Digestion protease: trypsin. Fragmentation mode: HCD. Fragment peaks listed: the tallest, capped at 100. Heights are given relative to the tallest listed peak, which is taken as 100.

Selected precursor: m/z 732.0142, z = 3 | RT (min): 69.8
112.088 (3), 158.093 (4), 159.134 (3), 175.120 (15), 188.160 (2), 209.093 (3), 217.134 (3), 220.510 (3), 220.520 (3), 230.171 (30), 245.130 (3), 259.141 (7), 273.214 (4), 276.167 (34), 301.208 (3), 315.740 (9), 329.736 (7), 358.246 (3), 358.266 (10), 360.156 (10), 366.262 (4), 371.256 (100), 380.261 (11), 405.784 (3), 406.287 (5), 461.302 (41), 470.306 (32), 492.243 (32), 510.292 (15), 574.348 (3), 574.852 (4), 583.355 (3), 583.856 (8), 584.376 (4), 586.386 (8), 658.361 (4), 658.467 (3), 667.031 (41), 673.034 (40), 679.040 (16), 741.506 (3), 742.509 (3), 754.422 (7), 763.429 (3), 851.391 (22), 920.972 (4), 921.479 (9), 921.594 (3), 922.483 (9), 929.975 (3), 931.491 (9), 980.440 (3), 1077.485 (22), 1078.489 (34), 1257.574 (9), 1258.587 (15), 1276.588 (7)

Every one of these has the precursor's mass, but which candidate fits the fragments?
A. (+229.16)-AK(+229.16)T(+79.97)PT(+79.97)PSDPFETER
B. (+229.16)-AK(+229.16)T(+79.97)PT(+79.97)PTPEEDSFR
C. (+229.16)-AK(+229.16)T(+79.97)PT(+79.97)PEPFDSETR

C

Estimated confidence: 0.99
Interpreted peaks: 112.088 R-NH3 immonium; 158.093 y1-NH3; 175.120 y1; 217.134 int. PF-CO; 230.171 tag ion; 245.130 int. PF; 259.141 y2-NH3; 273.214 a1; 276.167 y2; 301.208 b1; 329.736 b2²⁺; 360.156 int. PFD; 371.256 b3-H3PO4²⁺; 492.243 y4; 510.292 b5-H3PO4²⁺; 658.467 b2; 741.506 b3-H3PO4; 851.391 y7; 980.440 y8; 1077.485 y9; 1257.574 y11-H3PO4